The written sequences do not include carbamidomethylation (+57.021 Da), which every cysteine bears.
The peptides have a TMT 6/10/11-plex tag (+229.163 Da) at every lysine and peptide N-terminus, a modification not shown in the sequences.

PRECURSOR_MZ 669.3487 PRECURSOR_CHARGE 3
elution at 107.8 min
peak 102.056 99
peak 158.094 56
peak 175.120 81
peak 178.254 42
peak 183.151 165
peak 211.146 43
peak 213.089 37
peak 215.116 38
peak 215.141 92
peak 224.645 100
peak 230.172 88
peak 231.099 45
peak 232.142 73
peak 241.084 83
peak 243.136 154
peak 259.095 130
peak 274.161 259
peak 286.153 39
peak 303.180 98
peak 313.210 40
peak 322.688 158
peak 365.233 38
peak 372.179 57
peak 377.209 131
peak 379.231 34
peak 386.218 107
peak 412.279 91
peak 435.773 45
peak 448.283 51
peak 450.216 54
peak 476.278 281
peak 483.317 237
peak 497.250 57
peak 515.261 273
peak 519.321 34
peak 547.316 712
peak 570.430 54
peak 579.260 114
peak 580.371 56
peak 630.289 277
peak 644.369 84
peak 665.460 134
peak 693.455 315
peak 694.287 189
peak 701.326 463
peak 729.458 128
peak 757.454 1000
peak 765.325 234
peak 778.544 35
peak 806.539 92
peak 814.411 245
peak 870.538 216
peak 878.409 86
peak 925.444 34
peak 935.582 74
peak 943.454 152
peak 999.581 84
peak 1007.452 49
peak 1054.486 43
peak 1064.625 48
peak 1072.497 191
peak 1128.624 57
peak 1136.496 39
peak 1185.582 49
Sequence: M(ox)VAPIIEELADEM(ox)AGR - near certain, 99%
Elemental formula: C82[13C]4H145N20[15N]O29S2 | Precursor mass error: +8.9 ppm | Matched intensity: 87% | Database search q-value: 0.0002 | Protein match: Thioredoxin (Dhaf_3584, B8FQR4) | Residues: 39-54
Peak assignments:
| m/z | ion |
|---|---|
| 102.06 | E immonium |
| 158.09 | y1-NH3 |
| 175.12 | y1 |
| 183.15 | int(PI-CO) |
| 211.15 | int(PI) |
| 215.12 | y2-NH3 |
| 215.14 | int(IE-CO) |
| 230.17 | cleaved tag |
| 231.10 | int(EE-CO) |
| 232.14 | y2 |
| 241.08 | int(EE-H2O) |
| 243.14 | int(IE) |
| 259.10 | int(EE) |
| 286.15 | y3-NH3 |
| 303.18 | y3 |
| 372.18 | int(IEE) |
| 377.21 | b1 |
| 386.22 | y4-CH4SO |
| 412.28 | b2-CH4SO |
| 448.28 | a2 |
| 450.22 | y4 |
| 476.28 | b2 |
| 483.32 | b3-CH4SO |
| 515.26 | y5-CH4SO |
| 519.32 | a3 |
| 547.32 | b3 |
| 579.26 | y5 |
| 580.37 | b4-CH4SO |
| 630.29 | y6-CH4SO |
| 644.37 | b4 |
| 693.46 | b5-CH4SO |
| 694.29 | y6 |
| 701.33 | y7-CH4SO |
| 729.46 | a5 |
| 757.45 | b5 |
| 765.33 | y7 |
| 806.54 | b6-CH4SO |
| 814.41 | y8-CH4SO |
| 870.54 | b6 |
| 878.41 | y8 |
| 935.58 | b7-CH4SO |
| 943.45 | y9-CH4SO |
| 999.58 | b7 |
| 1007.45 | y9 |
| 1064.63 | b8-CH4SO |
| 1072.50 | y10-CH4SO |
| 1128.62 | b8 |
| 1136.50 | y10 |
| 1185.58 | y11-CH4SO |

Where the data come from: Taxon: Desulfitobacterium hafniense DCB-2. Peptides were produced with trypsin as the protease. Fragmentation by HCD; spectra measured on Orbitrap Fusion Lumos.